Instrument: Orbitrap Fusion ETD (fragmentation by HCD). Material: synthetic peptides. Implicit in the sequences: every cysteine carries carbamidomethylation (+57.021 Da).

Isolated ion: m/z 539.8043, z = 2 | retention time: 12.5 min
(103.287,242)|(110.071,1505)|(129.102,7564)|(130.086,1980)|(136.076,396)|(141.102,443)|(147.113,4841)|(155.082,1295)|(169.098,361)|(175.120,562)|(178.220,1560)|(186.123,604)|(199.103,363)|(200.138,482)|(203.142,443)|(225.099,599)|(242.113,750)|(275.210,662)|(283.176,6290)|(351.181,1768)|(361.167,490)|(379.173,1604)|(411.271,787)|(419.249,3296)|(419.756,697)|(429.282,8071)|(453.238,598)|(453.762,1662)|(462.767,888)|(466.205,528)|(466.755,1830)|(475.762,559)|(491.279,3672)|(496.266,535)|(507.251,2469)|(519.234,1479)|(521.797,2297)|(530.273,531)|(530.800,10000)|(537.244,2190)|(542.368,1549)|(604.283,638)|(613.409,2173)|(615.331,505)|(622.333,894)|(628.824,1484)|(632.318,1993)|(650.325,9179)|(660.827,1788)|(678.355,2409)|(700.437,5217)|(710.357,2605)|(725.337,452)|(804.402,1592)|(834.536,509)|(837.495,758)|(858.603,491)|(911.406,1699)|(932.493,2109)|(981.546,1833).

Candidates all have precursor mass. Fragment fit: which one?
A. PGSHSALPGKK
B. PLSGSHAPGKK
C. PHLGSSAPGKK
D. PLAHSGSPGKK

A, i.e. PGSHSALPGKK.

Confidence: 0.99
Interpreted peaks:
ion	m/z
y1	147.113
y2	275.210
y4	429.282
y5	542.368
y6	613.409
y7	700.437
y8	837.495
y8 2+	419.249
y9 2+	462.767
y10	981.546
y10 2+	491.279
b2	155.082
b3	242.113
b4	379.173
b5	466.205
b6	537.244
b7	650.325
b9	804.402
b10	932.493
b10 2+	466.755
y1-H2O	129.102
y1-NH3	130.086
y4-H2O	411.271
y9-H2O 2+	453.762
b4-H2O	361.167
b6-H2O	519.234
b7-H2O	632.318
a4	351.181
a7	622.333
parent-H2O 2+	530.800
int GK	186.123
int SH	225.099
int PGK	283.176
immonium H	110.071
y8 2+ isotope	419.756